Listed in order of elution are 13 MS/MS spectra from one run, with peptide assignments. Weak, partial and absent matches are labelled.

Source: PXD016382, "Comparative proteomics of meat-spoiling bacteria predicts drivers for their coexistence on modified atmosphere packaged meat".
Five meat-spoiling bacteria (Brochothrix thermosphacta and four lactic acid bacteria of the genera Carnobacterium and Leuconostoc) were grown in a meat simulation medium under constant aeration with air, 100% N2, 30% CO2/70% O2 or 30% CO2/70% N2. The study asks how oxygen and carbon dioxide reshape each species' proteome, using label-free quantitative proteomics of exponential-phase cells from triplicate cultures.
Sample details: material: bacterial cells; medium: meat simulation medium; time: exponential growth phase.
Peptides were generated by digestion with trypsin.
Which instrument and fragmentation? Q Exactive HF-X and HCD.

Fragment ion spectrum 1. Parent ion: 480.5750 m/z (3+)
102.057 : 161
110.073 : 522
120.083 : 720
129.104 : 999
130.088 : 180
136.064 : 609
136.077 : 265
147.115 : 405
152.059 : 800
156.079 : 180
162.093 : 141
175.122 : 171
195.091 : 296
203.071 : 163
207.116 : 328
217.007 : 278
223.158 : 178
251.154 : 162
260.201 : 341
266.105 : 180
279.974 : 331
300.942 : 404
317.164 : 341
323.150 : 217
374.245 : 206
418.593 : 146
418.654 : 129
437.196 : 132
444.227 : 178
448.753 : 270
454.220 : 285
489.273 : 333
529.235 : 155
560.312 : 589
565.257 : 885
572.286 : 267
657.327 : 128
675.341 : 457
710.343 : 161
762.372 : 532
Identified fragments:
129.10	y1-H2O
565.26	b6
560.31	y5
762.37	y7
110.07	H immonium
675.34	y6
147.12	y1
260.20	y2
489.27	y4
195.09	b2
323.15	b3
374.25	y3
130.09	y1-NH3
437.20	b5
657.33	y6-H2O
Sequence: GHQGGQLSDAN(deam)NIK
Probability: 90%
Competing matches: GHQGGQLSDANN(deam)IK [10%]
Modifications: deamidation on N11; Formula: C58H94N20O23; Backbone bonds with an ion: 11 of 13; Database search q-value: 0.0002; Residues whose order the peaks leave open: G1-H2

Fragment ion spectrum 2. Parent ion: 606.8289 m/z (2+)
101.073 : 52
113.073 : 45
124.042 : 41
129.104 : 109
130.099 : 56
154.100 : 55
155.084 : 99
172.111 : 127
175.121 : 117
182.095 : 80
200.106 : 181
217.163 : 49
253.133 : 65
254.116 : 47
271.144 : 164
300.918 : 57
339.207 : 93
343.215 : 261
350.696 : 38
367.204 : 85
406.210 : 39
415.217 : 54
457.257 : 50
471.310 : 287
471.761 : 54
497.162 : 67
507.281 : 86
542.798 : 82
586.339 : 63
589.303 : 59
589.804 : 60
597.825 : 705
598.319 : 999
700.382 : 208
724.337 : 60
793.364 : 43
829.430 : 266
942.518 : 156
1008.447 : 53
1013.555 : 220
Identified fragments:
598.32	p-NH3++
597.83	p-H2O++
471.31	y4
829.43	y7
343.22	y3
1013.56	y9
700.38	y6
200.11	b2
271.14	b3
942.52	y8
172.11	a2
175.12	y1
507.28	y9++
367.20	b4-NH3
542.80	y10++
182.10	b2-H2O
253.13	b3-H2O
586.34	y5
724.34	b7-H2O
471.76	y8++
415.22	y7++
101.07	a1
254.12	b3-NH3
406.21	y7-H2O++
350.70	y6++
Sequence: QAALENDKPAR
Probability: 99%
Competing matches: n/a
Modifications: none; Formula: C50H85N17O18; Backbone bonds with an ion: 9 of 10; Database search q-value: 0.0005; Termini: one end was not made by the enzyme; Residues whose order the peaks leave open: P9-A10

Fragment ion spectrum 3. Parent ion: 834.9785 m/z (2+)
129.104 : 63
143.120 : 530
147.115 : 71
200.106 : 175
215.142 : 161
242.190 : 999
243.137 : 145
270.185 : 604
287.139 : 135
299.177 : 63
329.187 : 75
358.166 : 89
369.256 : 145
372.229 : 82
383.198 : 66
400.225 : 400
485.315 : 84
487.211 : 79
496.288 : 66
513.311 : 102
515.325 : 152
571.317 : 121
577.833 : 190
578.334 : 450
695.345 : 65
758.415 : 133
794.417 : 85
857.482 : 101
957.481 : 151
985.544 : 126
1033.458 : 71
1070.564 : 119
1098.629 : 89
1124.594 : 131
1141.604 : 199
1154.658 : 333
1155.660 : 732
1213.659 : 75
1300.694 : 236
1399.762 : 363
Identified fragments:
242.19	a2
270.19	b2
143.12	a1
1399.76	y13
1300.69	y12
215.14	internal-TL
515.33	y5
369.26	b3
758.42	y7
985.54	y9
571.32	b5
857.48	y8
1098.63	y10
1213.66	y11
147.12	y1
129.10	y1-H2O
Sequence: (cam)-LVVSDIQVNEGPTLK
Probability: 60%
Competing matches: n/a

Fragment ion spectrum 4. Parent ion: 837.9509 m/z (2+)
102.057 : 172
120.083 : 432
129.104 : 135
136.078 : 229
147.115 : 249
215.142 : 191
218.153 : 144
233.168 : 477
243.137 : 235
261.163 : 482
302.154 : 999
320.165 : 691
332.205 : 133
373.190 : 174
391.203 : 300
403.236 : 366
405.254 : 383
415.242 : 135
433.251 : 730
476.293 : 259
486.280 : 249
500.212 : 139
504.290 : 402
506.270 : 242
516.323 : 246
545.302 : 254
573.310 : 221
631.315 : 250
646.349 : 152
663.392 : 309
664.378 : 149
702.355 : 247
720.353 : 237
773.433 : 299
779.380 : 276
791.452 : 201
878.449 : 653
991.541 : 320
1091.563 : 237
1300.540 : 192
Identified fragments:
403.24	y4
147.12	y1
516.32	y5
573.31	b5
102.06	E immonium
218.15	y2
129.10	y1-H2O
Sequence: DSTRLTLENEINAAK
Probability: 80%
Competing matches: n/a

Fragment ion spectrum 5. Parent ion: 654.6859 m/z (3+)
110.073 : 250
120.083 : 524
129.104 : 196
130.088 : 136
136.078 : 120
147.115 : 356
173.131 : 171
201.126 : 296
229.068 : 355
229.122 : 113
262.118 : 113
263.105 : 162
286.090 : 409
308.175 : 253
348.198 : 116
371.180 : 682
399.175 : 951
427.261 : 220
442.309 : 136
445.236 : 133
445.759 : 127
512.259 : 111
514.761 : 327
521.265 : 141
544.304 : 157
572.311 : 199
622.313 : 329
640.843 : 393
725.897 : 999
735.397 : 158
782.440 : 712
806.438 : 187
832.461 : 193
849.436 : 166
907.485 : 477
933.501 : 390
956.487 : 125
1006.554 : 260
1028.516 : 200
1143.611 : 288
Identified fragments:
725.90	y14++
399.18	b4
782.44	y15++
371.18	a4
907.49	y9
286.09	b3
640.84	y12++
147.12	y1
229.07	b2
622.31	y6
201.13	internal-VT
1143.61	y11
1006.55	y10
308.18	internal-GIH
110.07	H immonium
572.31	y11++
129.10	y1-H2O
806.44	y8
173.13	internal-VT-CO
735.40	y7
521.27	y5
130.09	y1-NH3
445.24	internal-GIHH
956.49	b9
512.26	b5
Sequence: MN(-nh3)GLIGIHHVTAITSSAEK
Probability: 70%
Competing matches: n/a

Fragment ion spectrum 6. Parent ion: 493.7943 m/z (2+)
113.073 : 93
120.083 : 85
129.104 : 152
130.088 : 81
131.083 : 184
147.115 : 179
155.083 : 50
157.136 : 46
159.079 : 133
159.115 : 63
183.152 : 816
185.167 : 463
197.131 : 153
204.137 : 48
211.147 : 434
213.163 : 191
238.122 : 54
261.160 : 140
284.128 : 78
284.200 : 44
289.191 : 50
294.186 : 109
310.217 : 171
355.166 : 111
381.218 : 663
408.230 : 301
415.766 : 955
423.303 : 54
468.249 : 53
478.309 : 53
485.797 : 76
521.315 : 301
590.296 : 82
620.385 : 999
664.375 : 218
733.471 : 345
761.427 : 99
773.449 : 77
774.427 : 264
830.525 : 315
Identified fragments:
185.17	a2
774.43	y7
213.16	b2
147.12	y1
129.10	y1-H2O
590.30	y5
130.09	y1-NH3
289.19	y3
284.20	b3
Sequence: VIAIWN(deam)AAK
Probability: 75%
Competing matches: n/a

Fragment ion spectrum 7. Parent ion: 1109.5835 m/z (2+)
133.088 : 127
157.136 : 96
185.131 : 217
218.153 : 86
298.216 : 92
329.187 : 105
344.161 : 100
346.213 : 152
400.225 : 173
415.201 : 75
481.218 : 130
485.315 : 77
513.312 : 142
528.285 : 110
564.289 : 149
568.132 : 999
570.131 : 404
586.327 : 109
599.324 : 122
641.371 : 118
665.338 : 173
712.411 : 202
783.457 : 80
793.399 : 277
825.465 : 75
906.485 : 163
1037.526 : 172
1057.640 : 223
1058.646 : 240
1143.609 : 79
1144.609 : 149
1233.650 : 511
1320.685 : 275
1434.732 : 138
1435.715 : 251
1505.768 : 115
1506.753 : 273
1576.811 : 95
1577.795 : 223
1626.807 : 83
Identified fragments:
1233.65	y12
793.40	y8
1320.69	y13
1506.75	y15
1435.72	y14
1577.80	y16
185.13	b2
712.41	b8
665.34	y7
1037.53	y10
906.49	y9
346.21	y4
564.29	y6
513.31	b6
641.37	b7
329.19	y4-NH3
344.16	internal-SGAQ
157.14	a2
298.22	b3
218.15	y2
485.32	a6
Sequence: AILSGAQAAN(deam)SPVMIQTSMGAAK
Probability: 75%
Competing matches: AILSGAQAANSPVMIQTSMGAAK as its M+1 isotope [25%]

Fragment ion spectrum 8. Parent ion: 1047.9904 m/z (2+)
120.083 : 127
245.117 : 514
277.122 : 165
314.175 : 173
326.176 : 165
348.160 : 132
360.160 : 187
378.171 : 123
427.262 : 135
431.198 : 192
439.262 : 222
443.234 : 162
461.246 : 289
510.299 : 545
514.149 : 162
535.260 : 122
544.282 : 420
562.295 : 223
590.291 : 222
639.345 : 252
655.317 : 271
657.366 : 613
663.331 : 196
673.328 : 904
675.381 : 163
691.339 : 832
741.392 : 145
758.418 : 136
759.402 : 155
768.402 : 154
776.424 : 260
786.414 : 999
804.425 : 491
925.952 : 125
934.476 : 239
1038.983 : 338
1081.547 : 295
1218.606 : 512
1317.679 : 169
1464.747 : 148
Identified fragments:
1218.61	y11
1038.98	p-H2O++
1081.55	y10
461.25	internal-DVFV
934.48	y9
431.20	y4-NH3
1317.68	y12
514.15	b5-H2O
1464.75	y13
120.08	F immonium
925.95	y17++
535.26	y5
Sequence: EDGDDVFVHFSAIQSD(-h2o)GFK
Probability: 25%
Competing matches: EDGDDVFVHFSAIQS(-h2o)DGFK [10%]

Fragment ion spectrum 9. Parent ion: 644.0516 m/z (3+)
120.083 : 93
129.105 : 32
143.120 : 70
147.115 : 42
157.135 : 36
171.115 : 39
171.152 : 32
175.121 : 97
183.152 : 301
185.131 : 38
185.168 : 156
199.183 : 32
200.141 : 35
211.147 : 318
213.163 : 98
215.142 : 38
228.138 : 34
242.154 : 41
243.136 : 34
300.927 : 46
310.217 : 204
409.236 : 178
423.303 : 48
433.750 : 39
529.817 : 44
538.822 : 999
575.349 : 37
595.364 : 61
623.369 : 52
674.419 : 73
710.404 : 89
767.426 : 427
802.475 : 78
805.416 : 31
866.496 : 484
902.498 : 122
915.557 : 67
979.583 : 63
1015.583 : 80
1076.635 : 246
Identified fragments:
902.50	b9
1015.58	b10
802.48	y7
674.42	y6
143.12	a2
915.56	y8
147.12	y1
171.12	b2
215.14	y4-NH3++
575.35	y5
129.11	y1-H2O
Sequence: GIINHPQAAILQVESIVK
Probability: 90%
Competing matches: n/a
Modifications: none; Formula: C87H148N24O25; Backbone bonds with an ion: 7 of 17; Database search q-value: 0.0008; Termini: one end was not made by the enzyme; Residues whose order the peaks leave open: G1-I2, I3-A9, E14-V17

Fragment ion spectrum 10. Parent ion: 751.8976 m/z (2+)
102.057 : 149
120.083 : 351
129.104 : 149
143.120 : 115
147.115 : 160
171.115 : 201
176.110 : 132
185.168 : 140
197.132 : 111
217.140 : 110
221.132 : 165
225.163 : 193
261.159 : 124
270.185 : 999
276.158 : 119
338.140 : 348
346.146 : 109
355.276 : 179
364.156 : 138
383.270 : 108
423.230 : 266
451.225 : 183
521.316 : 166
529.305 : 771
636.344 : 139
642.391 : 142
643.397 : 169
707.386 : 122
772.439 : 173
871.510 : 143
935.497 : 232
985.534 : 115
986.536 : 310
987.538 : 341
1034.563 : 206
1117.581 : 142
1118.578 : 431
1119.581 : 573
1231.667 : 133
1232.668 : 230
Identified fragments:
120.08	F immonium
338.14	b3-H2O
935.50	y8
1034.56	y9
451.23	b4-H2O
521.32	y4
147.12	y1
102.06	a1
129.10	y1-H2O
636.34	y5
261.16	y2
707.39	y6
Sequence: EPEIVDLAN(deam)FLNK
Probability: 99%
Competing matches: n/a
Modifications: deamidation on N9; Formula: C68H107N15O23; Backbone bonds with an ion: 7 of 12; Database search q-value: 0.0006; Residues whose order the peaks leave open: E1-I4, D6-L7, F10-L11

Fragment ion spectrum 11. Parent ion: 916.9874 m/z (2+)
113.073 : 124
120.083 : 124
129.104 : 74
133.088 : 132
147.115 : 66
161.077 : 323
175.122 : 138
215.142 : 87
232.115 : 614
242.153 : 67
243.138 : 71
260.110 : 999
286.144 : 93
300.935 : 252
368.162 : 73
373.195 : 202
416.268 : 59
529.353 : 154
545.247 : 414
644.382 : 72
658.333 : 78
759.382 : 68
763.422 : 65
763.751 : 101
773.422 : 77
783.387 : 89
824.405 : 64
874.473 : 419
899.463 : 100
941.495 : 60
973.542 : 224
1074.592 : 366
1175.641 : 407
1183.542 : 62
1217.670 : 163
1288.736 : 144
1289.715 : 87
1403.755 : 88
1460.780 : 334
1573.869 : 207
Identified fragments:
260.11	b2
232.12	a2
874.47	y7
545.25	b5
1175.64	y10
1074.59	y9
1460.78	y13
161.08	a1
973.54	y8
1573.87	y14
373.20	b3
529.35	y4
1288.74	y11
175.12	y1
286.14	internal-LGD
1403.76	y12
215.14	internal-LT
658.33	b6
773.42	y6
644.38	y5
759.38	b7
242.15	internal-LQ
941.50	b9-H2O
416.27	y3
Sequence: (cam)-MALGDLTTVTEDLQIR
Probability: 75%
Competing matches: n/a

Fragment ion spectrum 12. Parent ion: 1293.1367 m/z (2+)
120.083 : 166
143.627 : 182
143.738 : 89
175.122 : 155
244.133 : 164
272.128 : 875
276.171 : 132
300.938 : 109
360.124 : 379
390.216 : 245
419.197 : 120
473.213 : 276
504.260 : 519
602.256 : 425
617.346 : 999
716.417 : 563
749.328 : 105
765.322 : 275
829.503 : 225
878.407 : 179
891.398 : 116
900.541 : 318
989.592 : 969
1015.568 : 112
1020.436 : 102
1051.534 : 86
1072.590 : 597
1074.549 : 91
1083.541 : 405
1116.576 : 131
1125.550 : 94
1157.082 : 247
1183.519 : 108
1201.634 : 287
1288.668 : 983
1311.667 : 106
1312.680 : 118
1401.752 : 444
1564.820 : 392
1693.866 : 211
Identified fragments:
617.35	y5
1288.67	y12
272.13	b3
1072.59	y10
716.42	y6
504.26	y4
1401.75	y13
602.26	internal-PDM(ox)LE
1083.54	y19++
1564.82	y14
900.54	y8
1201.63	y11
473.21	internal-PDM(ox)L
765.32	internal-PDM(ox)LEY
1157.08	y20++
390.22	y3
829.50	y7
1693.87	y15
120.08	F immonium
244.13	a3
175.12	y1
276.17	y2
419.20	b4
891.40	b8
1015.57	y9
1183.52	b10
1051.53	y19-CH4SO++
Sequence: DGVFPDM(ox)LEYLSEGDALVLNNTR as its M+1 isotope
Probability: 98%
Competing matches: n/a
Modifications: oxidation on M7; Formula: C112H174N28O40S; Backbone bonds with an ion: 17 of 22; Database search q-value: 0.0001; Residues whose order the peaks leave open: D1-V3, P5-L8

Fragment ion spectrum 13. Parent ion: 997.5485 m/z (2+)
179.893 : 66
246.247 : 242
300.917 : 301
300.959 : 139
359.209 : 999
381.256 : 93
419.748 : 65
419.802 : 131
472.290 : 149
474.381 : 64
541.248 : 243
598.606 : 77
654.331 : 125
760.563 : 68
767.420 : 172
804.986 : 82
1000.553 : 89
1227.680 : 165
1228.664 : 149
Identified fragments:
359.21	y3
541.25	b5
767.42	b7
1227.68	y12
472.29	y4
654.33	b6
381.26	internal-PGLI
1000.55	y9
Sequence: Q(-nh3)QFPGLIGAVAEQVTIPSR
Probability: 20%
Competing matches: QQ(-nh3)FPGLIGAVAEQVTIPSR [20%]